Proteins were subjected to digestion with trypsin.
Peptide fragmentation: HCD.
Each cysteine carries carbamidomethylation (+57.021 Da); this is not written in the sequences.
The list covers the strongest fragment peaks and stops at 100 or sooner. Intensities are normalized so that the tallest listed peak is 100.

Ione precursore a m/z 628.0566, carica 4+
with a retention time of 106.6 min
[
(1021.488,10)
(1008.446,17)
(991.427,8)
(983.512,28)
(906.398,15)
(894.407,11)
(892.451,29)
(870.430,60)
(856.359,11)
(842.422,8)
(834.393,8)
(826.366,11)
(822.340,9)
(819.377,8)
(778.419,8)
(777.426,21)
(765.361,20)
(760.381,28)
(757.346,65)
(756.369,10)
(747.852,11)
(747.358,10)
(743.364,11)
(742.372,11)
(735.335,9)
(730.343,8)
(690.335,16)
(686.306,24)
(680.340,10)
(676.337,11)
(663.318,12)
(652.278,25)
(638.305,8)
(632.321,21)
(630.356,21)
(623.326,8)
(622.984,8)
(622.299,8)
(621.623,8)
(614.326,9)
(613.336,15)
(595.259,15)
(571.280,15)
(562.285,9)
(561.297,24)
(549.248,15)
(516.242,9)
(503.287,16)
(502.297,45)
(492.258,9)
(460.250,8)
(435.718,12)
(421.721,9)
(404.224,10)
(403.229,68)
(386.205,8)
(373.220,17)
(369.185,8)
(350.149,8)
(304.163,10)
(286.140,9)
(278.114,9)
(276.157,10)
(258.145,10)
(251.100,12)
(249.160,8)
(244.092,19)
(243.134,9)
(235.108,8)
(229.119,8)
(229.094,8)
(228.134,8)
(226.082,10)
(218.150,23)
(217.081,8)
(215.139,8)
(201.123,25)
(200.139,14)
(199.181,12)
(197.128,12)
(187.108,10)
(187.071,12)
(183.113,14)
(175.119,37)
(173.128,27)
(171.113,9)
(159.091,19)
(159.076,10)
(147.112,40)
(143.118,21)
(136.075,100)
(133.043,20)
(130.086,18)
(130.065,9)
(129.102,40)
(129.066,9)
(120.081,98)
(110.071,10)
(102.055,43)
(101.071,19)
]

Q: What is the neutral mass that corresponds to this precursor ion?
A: By the relation M = (m/z − 1.00728) × 4, M is 2508.197 Da.

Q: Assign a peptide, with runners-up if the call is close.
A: TSRPEN(+0.98)AIIYNNNEDFQVGQAK (almost certain, 99%)

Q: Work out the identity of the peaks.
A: imm(Y) (136.075), imm(F) (120.081), y(4) (403.229), b(7) (757.346), b(8) (870.430), y(5) (502.297), imm(E) (102.055), y(1) (147.112), y(1)-H2O (129.102), y(8) (892.451), b(9) (983.512), y(2)-NH3 (201.123), b(6) (686.306), y(2) (218.150), y(6) (630.356), y(7) (777.426), internal-NE (244.092), imm(Q) (101.071), y(1)-NH3 (130.086), b(5) (571.280), y(2)-H2O (200.139), b(8)(2+) (435.718), internal-N(+0.98)A (187.071), internal-N(+0.98)A-CO (159.076), y(9) (1021.488), internal-NE-H2O (226.082), internal-YN (278.114), b(9)(2+) (492.258), internal-NN (229.094), y(4)-NH3 (386.205), b(11)-NH3(2+) (622.299), internal-QV (228.134)

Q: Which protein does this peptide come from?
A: Transketolase (TKT, P29401), residues 472 to 493.